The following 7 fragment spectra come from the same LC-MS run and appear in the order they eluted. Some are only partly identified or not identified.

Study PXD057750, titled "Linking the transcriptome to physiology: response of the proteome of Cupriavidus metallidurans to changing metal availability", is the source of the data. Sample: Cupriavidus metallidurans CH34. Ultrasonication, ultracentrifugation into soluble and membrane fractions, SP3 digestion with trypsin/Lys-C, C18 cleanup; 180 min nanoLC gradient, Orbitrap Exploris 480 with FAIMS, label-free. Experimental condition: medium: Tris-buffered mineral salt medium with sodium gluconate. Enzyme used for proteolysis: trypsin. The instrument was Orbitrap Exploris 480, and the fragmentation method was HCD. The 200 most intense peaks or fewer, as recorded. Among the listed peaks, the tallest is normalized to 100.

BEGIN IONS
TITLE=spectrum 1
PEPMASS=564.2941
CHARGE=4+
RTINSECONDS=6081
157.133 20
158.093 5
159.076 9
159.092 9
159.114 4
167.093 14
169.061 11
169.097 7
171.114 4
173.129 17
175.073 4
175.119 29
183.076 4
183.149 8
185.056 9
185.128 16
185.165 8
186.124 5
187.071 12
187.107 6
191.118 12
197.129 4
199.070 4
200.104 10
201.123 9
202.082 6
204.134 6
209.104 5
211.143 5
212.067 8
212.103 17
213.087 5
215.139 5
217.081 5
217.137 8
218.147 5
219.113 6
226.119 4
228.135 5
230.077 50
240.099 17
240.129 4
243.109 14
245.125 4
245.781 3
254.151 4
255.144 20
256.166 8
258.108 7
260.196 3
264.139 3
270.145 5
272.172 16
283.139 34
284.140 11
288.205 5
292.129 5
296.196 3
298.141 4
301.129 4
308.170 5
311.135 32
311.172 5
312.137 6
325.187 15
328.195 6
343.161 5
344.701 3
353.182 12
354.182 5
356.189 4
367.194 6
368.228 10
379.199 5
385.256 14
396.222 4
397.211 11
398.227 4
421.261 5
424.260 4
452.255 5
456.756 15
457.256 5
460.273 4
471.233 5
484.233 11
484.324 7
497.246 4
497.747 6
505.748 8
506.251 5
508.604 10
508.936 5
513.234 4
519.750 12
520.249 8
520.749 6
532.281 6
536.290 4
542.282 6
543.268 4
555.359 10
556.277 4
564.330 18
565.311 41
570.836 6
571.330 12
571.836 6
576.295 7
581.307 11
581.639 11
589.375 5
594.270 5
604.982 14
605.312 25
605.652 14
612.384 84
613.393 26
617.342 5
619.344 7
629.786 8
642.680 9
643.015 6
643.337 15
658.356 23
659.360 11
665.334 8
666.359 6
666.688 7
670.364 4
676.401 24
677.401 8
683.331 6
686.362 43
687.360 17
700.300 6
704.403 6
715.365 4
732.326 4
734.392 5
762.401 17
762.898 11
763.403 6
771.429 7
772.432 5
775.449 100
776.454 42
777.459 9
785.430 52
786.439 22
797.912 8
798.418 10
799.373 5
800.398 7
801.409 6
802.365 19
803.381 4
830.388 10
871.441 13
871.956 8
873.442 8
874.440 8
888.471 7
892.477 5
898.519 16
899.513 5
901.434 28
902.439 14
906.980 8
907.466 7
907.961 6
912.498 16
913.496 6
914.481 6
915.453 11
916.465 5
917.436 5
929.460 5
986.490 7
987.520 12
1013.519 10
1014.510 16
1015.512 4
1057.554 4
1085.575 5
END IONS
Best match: EGAALAFAH[Carbamidomethyl]GFNVHYGAVIPR
Confidence in the match: 70%
Measured neutral mass: 2253.147 Da
Annotated peaks: y1-NH3 (158.093); a2 (159.076); b2-H2O (169.061); y1 (175.119); b2 (187.071); internal-GAA (200.104); internal-GAV (228.135); b3-H2O (240.099); y2-NH3 (255.144); internal-AAL (256.166); b3 (258.108); y2 (272.172); internal-YGA (292.129); b4-H2O (311.135); b4-H2O isotope (312.137); y3-NH3 (368.228); y3 (385.256); y8++ (456.756); y8++ isotope (457.256); internal-AFAH[Carbamidomethyl] (484.233); y4 (484.324); y13+++ (508.604); y13+++ isotope (508.936); y14+++ (532.281); y5 (555.359); b11-H2O++ (556.277); y15+++ (581.307); y15+++ isotope (581.639); y16+++ (604.982); y16+++ isotope (605.312); y16+++ 2nd isotope (605.652); y6 (612.384); y6 isotope (613.393); y17+++ (642.680); y17+++ isotope (643.015); y18+++ (666.359); y18+++ isotope (666.688); y13++ (762.401); y13++ isotope (762.898); y13++ 2nd isotope (763.403); y7 (775.449); y7 isotope (776.454); y7 2nd isotope (777.459); y14++ (797.912); y14++ isotope (798.418); y15++ (871.441); y16++ (906.980); y8 (912.498); y8 isotope (913.496)

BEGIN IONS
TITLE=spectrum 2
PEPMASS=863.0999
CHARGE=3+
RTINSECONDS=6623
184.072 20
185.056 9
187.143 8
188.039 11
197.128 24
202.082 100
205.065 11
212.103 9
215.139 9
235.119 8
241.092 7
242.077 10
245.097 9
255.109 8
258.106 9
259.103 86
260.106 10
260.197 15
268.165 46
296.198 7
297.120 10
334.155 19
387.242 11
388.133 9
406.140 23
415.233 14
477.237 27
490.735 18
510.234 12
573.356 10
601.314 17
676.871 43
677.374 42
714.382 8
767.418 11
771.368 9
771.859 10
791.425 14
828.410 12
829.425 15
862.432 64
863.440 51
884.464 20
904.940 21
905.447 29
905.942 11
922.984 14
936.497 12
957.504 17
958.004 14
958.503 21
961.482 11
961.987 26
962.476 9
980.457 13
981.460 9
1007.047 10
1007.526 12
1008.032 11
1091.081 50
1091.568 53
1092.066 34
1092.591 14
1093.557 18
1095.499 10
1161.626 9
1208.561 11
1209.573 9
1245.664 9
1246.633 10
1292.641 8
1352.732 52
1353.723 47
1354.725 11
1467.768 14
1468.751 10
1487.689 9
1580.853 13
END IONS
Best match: NSGM[Oxidation]PAVFWLDPYRPHEAELIK isolated at M+1
Confidence in the match: 99%
PTMs: oxidation on M4 | Calculated monoisotopic mass: 2585.2737 Da | Explained intensity: 48% | Measured neutral mass: 2586.278 Da (M+1 peak)
Annotated peaks: b2-H2O (184.072); b2-NH3 (185.056); y3++ (187.143); b2 (202.082); internal-GM[Oxidation] (205.065); internal-PH (235.119); b3-H2O (241.092); b3-NH3 (242.077); internal-M[Oxidation]P (245.097); b3 (259.103); b3 isotope (260.106); y2 (260.197); internal-PAV (268.165); internal-FW (334.155); b4-H2O (388.133); b4 (406.140); internal-PAVF (415.233); b6-CH4SO (510.234); y5 (573.356); internal-PAVFW (601.314); y11++ (676.871); y11++ isotope (677.374); y8 (936.497); y15++ (957.504); y15++ isotope (958.004); y15++ 2nd isotope (958.503); y16++ (1007.047); y18++ (1091.081); y11 (1352.732); y12 (1467.768); y13 (1580.853)

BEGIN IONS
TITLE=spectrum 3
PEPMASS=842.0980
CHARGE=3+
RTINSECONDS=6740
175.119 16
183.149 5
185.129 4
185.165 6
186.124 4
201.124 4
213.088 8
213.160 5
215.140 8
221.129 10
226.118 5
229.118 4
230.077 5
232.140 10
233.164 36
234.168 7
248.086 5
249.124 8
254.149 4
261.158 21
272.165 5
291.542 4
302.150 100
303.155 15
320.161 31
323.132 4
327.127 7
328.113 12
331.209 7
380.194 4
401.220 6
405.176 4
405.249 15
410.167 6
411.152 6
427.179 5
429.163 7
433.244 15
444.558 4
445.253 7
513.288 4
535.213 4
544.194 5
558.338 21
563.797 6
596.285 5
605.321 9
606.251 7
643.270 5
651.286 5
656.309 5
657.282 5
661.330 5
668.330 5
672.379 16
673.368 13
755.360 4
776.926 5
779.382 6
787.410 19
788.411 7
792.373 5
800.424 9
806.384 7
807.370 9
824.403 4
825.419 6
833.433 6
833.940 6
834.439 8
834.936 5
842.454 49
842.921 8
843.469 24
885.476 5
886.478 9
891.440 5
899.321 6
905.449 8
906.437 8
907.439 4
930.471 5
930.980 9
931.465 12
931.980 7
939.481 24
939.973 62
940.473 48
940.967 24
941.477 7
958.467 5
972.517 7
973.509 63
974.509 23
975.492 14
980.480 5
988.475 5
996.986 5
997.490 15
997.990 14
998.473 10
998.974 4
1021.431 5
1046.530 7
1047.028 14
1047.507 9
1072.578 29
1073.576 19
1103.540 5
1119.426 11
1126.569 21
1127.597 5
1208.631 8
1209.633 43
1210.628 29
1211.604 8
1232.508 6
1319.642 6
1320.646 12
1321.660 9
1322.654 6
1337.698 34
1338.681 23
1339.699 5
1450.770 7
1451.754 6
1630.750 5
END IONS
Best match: ATFIVDPDNTIQHVSVN[Deamidated]NLNVGR
Confidence in the match: 65%
Other candidates: ATFIVDPDNTIQHVSVNN[Deamidated]LNVGR (confidence 35%)
Same sequence; the site is what is uncertain.
Measured neutral mass: 2523.272 Da
Annotated peaks (best match): y1 (175.119); internal-IV-CO (185.165); internal-DP (213.088); internal-IV (213.160); internal-TI (215.140); internal-TF-CO (221.129); internal-DN (230.077); y2 (232.140); internal-FI-CO (233.164); internal-FI-CO isotope (234.168); internal-TF (249.124); internal-FI (261.158); b3-H2O (302.150); b3-H2O isotope (303.155); b3 (320.161); internal-DPD (328.113); y3 (331.209); a4 (405.249); b4 (433.244); y4 (445.253); y5 (558.338); y11++ (605.321); y6 (672.379); y7 (787.410); y7 isotope (788.411); y15++ (833.433); y15++ isotope (833.940); y15++ 2nd isotope (834.439); y15++ 3rd isotope (834.936); y8 (886.478); y17-H2O++ (930.471); y17-NH3++ (930.980); y17++ (939.481); y9 (973.509); y9 isotope (974.509); y18-NH3++ (988.475); y18++ (996.986); y19++ (1046.530); y19++ isotope (1047.028); y10 (1072.578); y10 isotope (1073.576); y11 (1209.633); y11 isotope (1210.628); y12-NH3 (1320.646); y12-NH3 isotope (1321.660); y12-NH3 2nd isotope (1322.654); y12 (1337.698); y13 (1450.770)

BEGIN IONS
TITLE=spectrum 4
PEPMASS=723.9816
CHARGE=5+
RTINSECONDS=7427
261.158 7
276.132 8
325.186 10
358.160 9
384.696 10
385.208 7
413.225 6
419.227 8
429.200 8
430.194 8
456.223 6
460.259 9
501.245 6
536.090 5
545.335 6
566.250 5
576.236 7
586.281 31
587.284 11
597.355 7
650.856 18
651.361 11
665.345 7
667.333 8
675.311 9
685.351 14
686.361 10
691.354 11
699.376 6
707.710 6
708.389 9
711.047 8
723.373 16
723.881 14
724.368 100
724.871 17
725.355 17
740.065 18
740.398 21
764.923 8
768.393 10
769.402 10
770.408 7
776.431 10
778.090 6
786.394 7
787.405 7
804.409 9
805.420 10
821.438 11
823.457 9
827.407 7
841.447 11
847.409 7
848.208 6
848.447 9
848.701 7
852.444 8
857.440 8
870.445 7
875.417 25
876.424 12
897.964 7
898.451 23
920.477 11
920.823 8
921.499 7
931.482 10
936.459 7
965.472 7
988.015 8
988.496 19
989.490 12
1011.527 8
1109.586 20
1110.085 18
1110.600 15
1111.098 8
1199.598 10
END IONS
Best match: KDGEGVVTAADIELPHDVEIINPGHVIAH[Carbamidomethyl]LSAGGK
Confidence in the match: 20%
Other candidates: KDGEGVVTAADIELPHDVEIINPGH[Carbamidomethyl]VIAHLSAGGK (confidence 15%)
Same sequence; the site is what is uncertain.
Measured neutral mass: 3614.872 Da
Annotated peaks (best match): y3 (261.158); internal-INP (325.186); internal-DIE (358.160); b8-H2O++ (384.696); internal-EGVV (385.208); y5 (419.227); internal-ADIE (429.200); b4 (430.194); b10-NH3++ (456.223); b6 (586.281); b6 isotope (587.284); y13++ (650.856); y13++ isotope (651.361); b7-H2O (667.333); b7 (685.351); b7 isotope (686.361); b14-NH3++ (691.354); y14-NH3++ (699.376); y20+++ (707.710); y7-H2O (708.389); y21+++ (740.065); y21+++ isotope (740.398); b8-H2O (768.393); b8-H2O isotope (769.402); b8-H2O 2nd isotope (770.408); b8 (786.394); b9 (857.440); y26+++ (920.477); b19++ (988.496); y21++ (1109.586); y21++ isotope (1110.085)

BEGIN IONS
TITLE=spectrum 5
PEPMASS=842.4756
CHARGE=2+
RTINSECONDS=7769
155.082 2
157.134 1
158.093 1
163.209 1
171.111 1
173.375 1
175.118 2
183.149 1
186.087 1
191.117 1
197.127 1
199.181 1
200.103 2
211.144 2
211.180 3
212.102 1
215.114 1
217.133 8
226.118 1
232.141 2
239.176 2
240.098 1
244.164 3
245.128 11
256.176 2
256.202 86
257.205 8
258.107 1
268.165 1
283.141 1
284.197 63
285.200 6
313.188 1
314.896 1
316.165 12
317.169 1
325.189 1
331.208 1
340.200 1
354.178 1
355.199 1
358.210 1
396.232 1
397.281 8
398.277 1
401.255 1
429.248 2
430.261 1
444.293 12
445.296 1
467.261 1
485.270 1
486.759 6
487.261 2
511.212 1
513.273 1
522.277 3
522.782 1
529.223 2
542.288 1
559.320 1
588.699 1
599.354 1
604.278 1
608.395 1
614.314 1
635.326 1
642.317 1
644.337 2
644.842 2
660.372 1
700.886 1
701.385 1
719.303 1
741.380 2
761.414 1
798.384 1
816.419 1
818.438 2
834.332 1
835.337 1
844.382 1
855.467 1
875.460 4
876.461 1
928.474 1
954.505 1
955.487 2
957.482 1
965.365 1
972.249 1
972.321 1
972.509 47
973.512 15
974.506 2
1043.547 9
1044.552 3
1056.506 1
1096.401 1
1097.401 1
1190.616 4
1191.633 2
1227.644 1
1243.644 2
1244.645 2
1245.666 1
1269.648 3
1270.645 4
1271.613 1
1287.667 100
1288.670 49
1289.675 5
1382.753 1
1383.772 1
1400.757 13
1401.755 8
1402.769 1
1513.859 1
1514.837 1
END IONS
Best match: [Carbamidomethyl]-LIIPFAPGGTTDIVGR
Confidence in the match: 70%
Measured neutral mass: 1682.937 Da
Annotated peaks: internal-PG (155.082); y1-NH3 (158.093); b1 (171.111); y1 (175.118); internal-IP-CO (183.149); internal-IP (211.144); internal-PGG (212.102); y2-NH3 (215.114); internal-PF-CO (217.133); internal-APG (226.118); y2 (232.141); internal-PF (245.128); a2 (256.202); a2 isotope (257.205); internal-APGG (283.141); b2 (284.197); b2 isotope (285.200); internal-PFA (316.165); internal-PFA isotope (317.169); y3 (331.208); internal-IPF (358.210); b3 (397.281); internal-IPFA (429.248); y4 (444.293); y4 isotope (445.296); y10++ (486.759); y10++ isotope (487.261); y11-H2O++ (513.273); y11++ (522.277); y11++ isotope (522.782); internal-PGGTTD (529.223); y5-NH3 (542.288); y5 (559.320); y13-H2O++ (635.326); y13++ (644.337); y13++ isotope (644.842); y6 (660.372); y14++ (700.886); y14++ isotope (701.385); y7 (761.414); y8 (818.438); y9 (875.460); y9 isotope (876.461); y10-H2O (954.505); y10-NH3 (955.487); y10 (972.509); y10 isotope (973.512); y11 (1043.547); y11 isotope (1044.552); y12 (1190.616); y13-H2O (1269.648); y13-NH3 (1270.645); y13 (1287.667); y13 isotope (1288.670); y13 2nd isotope (1289.675); y14-H2O (1382.753); y14 (1400.757); y14 isotope (1401.755); y14 2nd isotope (1402.769)

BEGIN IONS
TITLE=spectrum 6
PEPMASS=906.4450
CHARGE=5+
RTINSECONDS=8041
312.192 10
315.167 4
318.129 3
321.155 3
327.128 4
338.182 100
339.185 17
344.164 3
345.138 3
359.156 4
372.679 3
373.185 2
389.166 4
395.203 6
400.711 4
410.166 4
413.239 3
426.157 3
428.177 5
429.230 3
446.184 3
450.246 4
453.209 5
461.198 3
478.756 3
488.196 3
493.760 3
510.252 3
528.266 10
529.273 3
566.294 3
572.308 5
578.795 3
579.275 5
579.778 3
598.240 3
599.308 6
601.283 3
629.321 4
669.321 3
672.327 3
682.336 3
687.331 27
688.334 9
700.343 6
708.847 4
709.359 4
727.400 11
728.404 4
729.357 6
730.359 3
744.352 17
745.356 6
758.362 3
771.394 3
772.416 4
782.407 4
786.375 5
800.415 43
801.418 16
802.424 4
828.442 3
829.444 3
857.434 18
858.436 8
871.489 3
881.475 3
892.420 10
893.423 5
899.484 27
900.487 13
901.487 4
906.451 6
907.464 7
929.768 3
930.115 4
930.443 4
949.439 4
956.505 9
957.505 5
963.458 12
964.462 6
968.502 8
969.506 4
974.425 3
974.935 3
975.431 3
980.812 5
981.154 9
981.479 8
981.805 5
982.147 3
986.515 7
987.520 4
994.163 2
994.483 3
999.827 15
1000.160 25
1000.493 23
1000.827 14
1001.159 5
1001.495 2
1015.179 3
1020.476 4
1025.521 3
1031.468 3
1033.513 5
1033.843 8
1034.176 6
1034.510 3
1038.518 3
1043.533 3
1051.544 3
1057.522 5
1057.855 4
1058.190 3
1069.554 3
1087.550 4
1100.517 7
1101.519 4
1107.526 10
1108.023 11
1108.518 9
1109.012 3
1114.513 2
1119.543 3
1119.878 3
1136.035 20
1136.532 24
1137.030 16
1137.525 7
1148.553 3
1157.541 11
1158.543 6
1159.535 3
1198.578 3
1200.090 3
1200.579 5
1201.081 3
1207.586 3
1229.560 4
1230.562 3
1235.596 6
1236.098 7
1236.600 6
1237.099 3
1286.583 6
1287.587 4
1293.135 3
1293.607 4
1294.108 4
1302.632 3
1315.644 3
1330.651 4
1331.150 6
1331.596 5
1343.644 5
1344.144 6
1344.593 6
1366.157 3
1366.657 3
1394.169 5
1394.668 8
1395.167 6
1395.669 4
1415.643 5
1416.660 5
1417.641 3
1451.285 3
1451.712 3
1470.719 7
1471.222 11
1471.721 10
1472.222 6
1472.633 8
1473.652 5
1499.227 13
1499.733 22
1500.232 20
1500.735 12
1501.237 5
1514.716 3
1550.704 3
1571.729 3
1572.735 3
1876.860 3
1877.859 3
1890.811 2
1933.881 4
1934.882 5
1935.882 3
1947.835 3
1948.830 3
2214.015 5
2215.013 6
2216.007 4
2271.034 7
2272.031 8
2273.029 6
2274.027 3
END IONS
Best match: KADGSLDLVSTSNAATPLTTDAKPLLTC[Carbamidomethyl]DVWEH[Carbamidomethyl]AYYIDYR
Confidence in the match: 70%
Measured neutral mass: 4527.189 Da
Annotated peaks: internal-TPL (312.192); b3 (315.167); internal-TTD (318.129); y2-NH3 (321.155); y2 (338.182); y2 isotope (339.185); internal-TTDA (389.166); b8++ (400.711); internal-TPLT (413.239); b9++ (450.246); y3 (453.209); b10++ (493.760); internal-PLTTD (528.266); internal-PLTTD isotope (529.273); y4 (566.294); b6 (572.308); b12-H2O++ (578.795); y8++ (579.275); y8++ isotope (579.778); internal-PLTTDA (599.308); b7-H2O (669.321); b7 (687.331); b7 isotope (688.334); y5 (729.357); y5 isotope (730.359); a8 (772.416); b8-H2O (782.407); y11++ (786.375); b8 (800.415); b8 isotope (801.418); b8 2nd isotope (802.424); a9 (871.489); b9-H2O (881.475); y6 (892.420); y6 isotope (893.423); b9 (899.484); b9 isotope (900.487); b9 2nd isotope (901.487); parent^5 (906.451); y22+++ (929.768); y7 (963.458); y7 isotope (964.462); b10-H2O (968.502); b10-H2O isotope (969.506); y14++ (974.425); y14++ isotope (974.935); y14++ 2nd isotope (975.431); b10 (986.515); b10 isotope (987.520); y24+++ (999.827); y24+++ isotope (1000.160); y24+++ 2nd isotope (1000.493); y24+++ 3rd isotope (1000.827); y25+++ (1033.513); y25+++ isotope (1033.843); y25+++ 2nd isotope (1034.176); y25+++ 3rd isotope (1034.510); b11-H2O (1069.554); y17++ (1136.035); y17++ isotope (1136.532); y17++ 2nd isotope (1137.030); y17++ 3rd isotope (1137.525); y8 (1157.541); y8 isotope (1158.543); y18++ (1200.090); y19++ (1235.596); y19++ isotope (1236.098); y19++ 2nd isotope (1236.600); y19++ 3rd isotope (1237.099); y9 (1286.583); y9 isotope (1287.587); y21++ (1343.644); y21++ isotope (1344.144); y22++ (1394.169); y22++ isotope (1394.668); y22++ 2nd isotope (1395.167); y22++ 3rd isotope (1395.669); b29-NH3++ (1470.719); b29-NH3++ isotope (1471.222); b29-NH3++ 2nd isotope (1471.721); b29-NH3++ 3rd isotope (1472.222); y24++ (1499.227); y24++ isotope (1499.733); y24++ 2nd isotope (1500.232); y24++ 3rd isotope (1500.735); y11 (1571.729); y11 isotope (1572.735); y14 (1947.835); y14 isotope (1948.830); y17 (2271.034); y17 isotope (2272.031); y17 2nd isotope (2273.029); y17 3rd isotope (2274.027)

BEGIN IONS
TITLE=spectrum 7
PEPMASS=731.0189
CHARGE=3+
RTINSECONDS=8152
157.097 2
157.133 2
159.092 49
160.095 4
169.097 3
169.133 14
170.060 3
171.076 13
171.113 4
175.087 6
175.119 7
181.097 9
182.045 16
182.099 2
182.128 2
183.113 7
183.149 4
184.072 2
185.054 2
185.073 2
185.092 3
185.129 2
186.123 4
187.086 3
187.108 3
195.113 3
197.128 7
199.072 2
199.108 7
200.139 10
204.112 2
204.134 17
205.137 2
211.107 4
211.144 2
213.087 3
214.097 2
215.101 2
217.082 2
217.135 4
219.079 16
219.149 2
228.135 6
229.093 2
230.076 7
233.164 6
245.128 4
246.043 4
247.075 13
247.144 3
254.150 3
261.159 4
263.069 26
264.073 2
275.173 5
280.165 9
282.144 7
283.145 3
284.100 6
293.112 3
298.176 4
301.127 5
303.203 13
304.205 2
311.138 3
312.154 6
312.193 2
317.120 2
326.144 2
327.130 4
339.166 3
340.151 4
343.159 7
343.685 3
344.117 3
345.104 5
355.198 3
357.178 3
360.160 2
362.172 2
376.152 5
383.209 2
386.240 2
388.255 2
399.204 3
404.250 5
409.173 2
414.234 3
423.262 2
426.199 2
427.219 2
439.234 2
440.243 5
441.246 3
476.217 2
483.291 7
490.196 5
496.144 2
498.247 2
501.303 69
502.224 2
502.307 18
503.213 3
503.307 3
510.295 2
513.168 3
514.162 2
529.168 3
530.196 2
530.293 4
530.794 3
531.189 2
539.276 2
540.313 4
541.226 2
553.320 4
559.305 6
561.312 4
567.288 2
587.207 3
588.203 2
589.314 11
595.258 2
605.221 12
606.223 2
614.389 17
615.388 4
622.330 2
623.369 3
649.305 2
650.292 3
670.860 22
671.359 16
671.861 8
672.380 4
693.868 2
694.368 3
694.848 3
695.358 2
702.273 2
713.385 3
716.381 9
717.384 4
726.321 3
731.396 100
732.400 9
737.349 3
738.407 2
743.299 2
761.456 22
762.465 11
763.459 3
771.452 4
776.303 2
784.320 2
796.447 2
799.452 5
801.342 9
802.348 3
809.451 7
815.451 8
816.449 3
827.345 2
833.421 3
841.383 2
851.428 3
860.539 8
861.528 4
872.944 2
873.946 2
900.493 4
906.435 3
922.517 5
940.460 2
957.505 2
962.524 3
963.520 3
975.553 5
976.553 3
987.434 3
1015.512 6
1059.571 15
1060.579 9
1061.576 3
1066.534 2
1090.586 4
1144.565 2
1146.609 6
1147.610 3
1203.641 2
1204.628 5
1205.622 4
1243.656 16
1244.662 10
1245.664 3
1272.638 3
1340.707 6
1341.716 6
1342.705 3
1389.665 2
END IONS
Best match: DM[Oxidation]INDPVWNN[Deamidated]DVFLPTVGK
Confidence in the match: 70%
Other candidates: DM[Oxidation]INDPVWN[Deamidated]NDVFLPTVGK (confidence 25%)
Same sequence; the site is what is uncertain.
Measured neutral mass: 2190.035 Da
Annotated peaks (best match): imm(W) (159.092); imm(W) isotope (160.095); y2-H2O (186.123); y2-NH3 (187.108); b2-CH4SO (199.072); y2 (204.134); y2 isotope (205.137); b2 (263.069); b2 isotope (264.073); internal-PTV-H2O (280.165); internal-PTV (298.176); y3 (303.203); y3 isotope (304.205); b3-CH4SO (312.154); internal-LPT (312.193); internal-NDP (327.130); internal-IND (343.159); internal-NN[Deamidated]D (345.104); internal-PTVG (355.198); internal-DVF (362.172); b3 (376.152); internal-PVW (383.209); y4-H2O (386.240); y4 (404.250); b4-CH4SO (426.199); y5-H2O (483.291); b4 (490.196); y5 (501.303); y5 isotope (502.307); y5 2nd isotope (503.307); b5-CH4SO (541.226); b5-H2O (587.207); b5-NH3 (588.203); b5 (605.221); b5 isotope (606.223); y6 (614.389); y6 isotope (615.388); b6 (702.273); b7-CH4SO (737.349); y7 (761.456); y7 isotope (762.465); b7-NH3 (784.320); b7 (801.342); b7 isotope (802.348); y15++ (851.428); y9 (975.553); y9 isotope (976.553); b8 (987.434); y10 (1090.586); y11 (1204.628); y11 isotope (1205.622)